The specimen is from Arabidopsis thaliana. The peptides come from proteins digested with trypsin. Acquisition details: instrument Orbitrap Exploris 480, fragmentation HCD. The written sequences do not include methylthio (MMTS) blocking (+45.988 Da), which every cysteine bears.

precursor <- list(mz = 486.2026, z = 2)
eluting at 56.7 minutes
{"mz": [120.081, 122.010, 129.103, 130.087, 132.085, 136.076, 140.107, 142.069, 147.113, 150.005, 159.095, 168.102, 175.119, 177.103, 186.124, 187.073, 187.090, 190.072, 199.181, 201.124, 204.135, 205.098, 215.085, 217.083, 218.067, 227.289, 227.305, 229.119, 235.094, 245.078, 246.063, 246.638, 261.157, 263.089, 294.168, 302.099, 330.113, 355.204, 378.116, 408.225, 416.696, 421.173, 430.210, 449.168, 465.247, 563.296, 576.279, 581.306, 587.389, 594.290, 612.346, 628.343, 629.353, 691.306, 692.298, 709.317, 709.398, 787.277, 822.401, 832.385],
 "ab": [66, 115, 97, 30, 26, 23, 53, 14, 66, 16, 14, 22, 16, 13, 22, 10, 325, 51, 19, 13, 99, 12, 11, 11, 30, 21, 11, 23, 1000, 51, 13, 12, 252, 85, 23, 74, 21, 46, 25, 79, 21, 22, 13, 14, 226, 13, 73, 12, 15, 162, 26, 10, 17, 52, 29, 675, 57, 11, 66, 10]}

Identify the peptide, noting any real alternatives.
CLDEGFGGK
Chance of being right: 0.99
Lower-ranked matches: -

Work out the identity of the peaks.
* 235.094 = a2
* 709.317 = y7
* 261.157 = y3
* 465.247 = y5
* 594.290 = y6
* 122.010 = a1
* 204.135 = y2
* 129.103 = y1-H2O
* 263.089 = b2
* 408.225 = y4
* 302.099 = int. DEG
* 576.279 = y6-H2O
* 147.113 = y1
* 120.081 = imm. F
* 822.401 = y8
* 691.306 = y7-H2O
* 245.078 = b2-H2O
* 130.087 = y1-NH3
* 378.116 = b3
* 229.119 = int. LD
* 186.124 = y2-H2O
* 449.168 = int. DEGF
* 177.103 = int. GF-CO
* 201.124 = int. LD-CO
* 205.098 = int. GF
* 187.073 = int. EG

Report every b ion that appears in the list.
b2 and b3.